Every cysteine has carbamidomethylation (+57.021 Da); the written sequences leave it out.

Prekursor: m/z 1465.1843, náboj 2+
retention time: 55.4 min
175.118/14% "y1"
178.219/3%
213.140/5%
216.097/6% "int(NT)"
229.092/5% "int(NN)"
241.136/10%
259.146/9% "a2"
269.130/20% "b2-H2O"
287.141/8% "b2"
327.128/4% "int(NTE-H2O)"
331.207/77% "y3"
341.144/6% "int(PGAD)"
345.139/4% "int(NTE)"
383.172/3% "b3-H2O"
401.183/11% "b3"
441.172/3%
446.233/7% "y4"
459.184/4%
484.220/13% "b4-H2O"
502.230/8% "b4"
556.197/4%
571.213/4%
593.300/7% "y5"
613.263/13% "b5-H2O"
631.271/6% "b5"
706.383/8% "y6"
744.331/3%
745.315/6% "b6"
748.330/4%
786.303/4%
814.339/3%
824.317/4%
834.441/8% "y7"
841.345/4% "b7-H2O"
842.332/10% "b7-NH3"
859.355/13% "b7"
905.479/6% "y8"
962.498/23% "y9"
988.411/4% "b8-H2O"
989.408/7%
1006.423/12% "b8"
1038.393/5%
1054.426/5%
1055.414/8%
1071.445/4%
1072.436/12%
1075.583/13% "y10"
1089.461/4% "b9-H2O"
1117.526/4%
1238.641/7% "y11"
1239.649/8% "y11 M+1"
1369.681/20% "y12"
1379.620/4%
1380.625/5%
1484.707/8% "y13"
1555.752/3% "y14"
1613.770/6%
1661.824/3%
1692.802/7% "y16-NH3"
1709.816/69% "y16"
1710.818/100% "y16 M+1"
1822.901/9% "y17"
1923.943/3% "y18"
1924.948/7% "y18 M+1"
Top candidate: (ac)-LMNTENNFTLPGADMYLGAQLFDGVR
Conf.: 80%
Other candidates: another sequence or form (20%)

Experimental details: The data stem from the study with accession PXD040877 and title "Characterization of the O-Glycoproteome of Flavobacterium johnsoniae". Sample source (organism): Flavobacterium johnsoniae UW101. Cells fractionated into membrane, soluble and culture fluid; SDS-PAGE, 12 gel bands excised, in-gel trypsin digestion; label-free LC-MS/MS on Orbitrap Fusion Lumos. Cleavage enzyme: trypsin. MS instrument: Orbitrap Fusion Lumos.